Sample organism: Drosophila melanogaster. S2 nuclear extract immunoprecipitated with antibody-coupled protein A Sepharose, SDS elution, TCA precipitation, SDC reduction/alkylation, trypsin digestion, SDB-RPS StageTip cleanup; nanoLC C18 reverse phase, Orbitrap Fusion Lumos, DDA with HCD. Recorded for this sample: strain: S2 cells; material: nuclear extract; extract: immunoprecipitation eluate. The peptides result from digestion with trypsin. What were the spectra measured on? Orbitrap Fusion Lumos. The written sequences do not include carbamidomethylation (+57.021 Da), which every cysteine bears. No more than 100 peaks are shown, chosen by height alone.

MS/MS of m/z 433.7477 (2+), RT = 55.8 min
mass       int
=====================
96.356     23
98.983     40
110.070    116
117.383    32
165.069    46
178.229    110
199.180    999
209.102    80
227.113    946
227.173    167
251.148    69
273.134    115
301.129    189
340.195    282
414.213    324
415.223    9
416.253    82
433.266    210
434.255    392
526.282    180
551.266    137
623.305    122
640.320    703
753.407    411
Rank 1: LLNWIHA
Certainty: 0.99
PTMs: none
Chemical formula: C42H63N11O9
Mass error: -0.2 ppm
Backbone bonds with an ion: 5 of 6
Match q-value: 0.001
Source protein: Filamin-A (cher, Q9VEN1)
Protein's organism: Drosophila melanogaster
Stretches of unproven order: H6-A7
Explained peaks: immonium H = 110.070 | a2 = 199.180 | y2-H2O = 209.102 | y2 = 227.113 | b2 = 227.173 | internal-IH = 251.148 | internal-NW-CO = 273.134 | internal-NW = 301.129 | y3 = 340.195 | internal-LNW = 414.213 | y4 = 526.282 | y5-NH3 = 623.305 | y5 = 640.320 | y6 = 753.407